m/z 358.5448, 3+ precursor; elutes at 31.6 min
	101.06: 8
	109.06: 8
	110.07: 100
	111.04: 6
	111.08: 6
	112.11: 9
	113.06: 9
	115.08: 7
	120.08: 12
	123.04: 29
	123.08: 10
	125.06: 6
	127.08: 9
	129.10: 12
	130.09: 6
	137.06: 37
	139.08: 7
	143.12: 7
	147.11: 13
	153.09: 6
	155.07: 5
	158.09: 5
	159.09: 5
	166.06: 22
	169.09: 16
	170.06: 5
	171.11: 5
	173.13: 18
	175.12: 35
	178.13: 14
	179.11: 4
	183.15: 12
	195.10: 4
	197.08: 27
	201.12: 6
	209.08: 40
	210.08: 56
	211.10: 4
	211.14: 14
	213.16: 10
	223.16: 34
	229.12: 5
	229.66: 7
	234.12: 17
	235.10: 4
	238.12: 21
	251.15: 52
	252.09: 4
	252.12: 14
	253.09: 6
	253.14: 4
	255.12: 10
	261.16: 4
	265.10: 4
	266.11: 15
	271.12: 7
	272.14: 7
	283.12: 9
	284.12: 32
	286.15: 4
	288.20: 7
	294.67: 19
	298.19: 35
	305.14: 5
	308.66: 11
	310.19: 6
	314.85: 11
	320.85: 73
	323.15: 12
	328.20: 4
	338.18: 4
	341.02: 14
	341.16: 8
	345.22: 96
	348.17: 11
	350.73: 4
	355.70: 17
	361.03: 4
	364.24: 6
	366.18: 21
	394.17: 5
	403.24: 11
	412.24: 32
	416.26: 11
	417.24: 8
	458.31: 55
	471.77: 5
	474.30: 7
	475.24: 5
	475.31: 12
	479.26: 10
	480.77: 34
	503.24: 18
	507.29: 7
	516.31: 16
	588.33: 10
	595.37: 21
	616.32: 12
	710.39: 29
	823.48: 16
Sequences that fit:
- LHLDHLGLR (firm)
Modifications: none | Calculated mass: 1072.6142 Da | Share of listed intensity explained: 50% | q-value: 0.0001
Fragment assignments:
* 175.12 = y1
* 288.20 = y2
* 345.22 = y3
* 458.31 = y4
* 229.66 = y4++
* 595.37 = y5
* 298.19 = y5++
* 710.39 = y6
* 355.70 = y6++
* 823.48 = y7
* 412.24 = y7++
* 480.77 = y8++
* 320.85 = y8+++
* 251.15 = b2
* 364.24 = b3
* 479.26 = b4
* 616.32 = b5
* 308.66 = b5++
* 158.09 = y1-NH3
* 328.20 = y3-NH3
* 403.24 = y7-H2O++
* 471.77 = y8-H2O++
* 223.16 = a2
* 588.33 = a5
* 143.12 = internal-LG-CO
* 171.11 = internal-LG
* 201.12 = internal-LD-CO
* 229.12 = internal-LD
* 253.09 = internal-DH
* 366.18 = internal-HLD
* 503.24 = internal-HLDH
* 110.07 = immonium H

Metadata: Proteolytic enzyme: trypsin. Instrument: Orbitrap Exploris 480 (fragmentation by HCD).